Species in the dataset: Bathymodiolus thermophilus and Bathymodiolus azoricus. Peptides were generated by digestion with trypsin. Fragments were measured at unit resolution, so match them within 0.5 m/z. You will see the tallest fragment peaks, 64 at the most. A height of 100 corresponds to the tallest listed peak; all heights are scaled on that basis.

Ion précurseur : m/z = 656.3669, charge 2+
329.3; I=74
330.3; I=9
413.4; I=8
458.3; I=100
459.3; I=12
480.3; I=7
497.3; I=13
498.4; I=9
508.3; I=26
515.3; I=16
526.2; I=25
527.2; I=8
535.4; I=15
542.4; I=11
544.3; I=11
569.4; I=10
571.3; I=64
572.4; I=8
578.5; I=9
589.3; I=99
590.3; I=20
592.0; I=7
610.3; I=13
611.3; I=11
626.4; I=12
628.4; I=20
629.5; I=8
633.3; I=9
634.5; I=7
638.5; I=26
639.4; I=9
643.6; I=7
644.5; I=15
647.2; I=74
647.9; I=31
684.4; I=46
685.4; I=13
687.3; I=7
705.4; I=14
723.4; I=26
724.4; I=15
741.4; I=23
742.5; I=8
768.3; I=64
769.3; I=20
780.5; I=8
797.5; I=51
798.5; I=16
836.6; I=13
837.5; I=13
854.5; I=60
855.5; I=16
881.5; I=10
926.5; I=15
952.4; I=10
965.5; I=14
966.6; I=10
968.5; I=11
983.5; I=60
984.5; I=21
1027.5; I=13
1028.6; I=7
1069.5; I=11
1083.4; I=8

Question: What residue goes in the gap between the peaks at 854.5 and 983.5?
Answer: Here the gap is 129.0, a match for glutamate (E) with its residue mass of 129.0.

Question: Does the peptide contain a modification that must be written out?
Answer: The answer is no.

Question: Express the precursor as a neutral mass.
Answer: Neutral mass = 2 × (m/z − 1.00728) = 1310.719 Da.

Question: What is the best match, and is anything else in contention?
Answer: VGQTEIILEPGR
Chance of being right: 0.99
Lower-ranked matches: none in contention

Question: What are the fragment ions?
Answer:
* 329.3 = y3
* 458.3 = y4
* 459.3 = y4 13C
* 497.3 = b5-H2O
* 515.3 = b5
* 571.3 = y5
* 572.4 = y5 13C
* 578.5 = y10^2+
* 610.3 = b6-H2O
* 628.4 = b6
* 629.5 = b6 13C
* 647.2 = precursor-H2O^2+
* 684.4 = y6
* 685.4 = y6 13C
* 723.4 = b7-H2O
* 741.4 = b7
* 742.5 = b7 13C
* 780.5 = y7-NH3
* 797.5 = y7
* 798.5 = y7 13C
* 854.5 = b8
* 855.5 = b8 13C
* 926.5 = y8
* 965.5 = b9-H2O
* 983.5 = b9
* 984.5 = b9 13C
* 1027.5 = y9
* 1028.6 = y9 13C

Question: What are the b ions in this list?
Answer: b5, b6, b7, b8 and b9.

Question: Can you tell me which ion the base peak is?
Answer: Assignment for m/z 458.3: y4, i.e. the last 4 residues (EPGR), charge 1+.

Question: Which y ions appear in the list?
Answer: y3, y4, y5, y6, y7, y8, y9 and y10.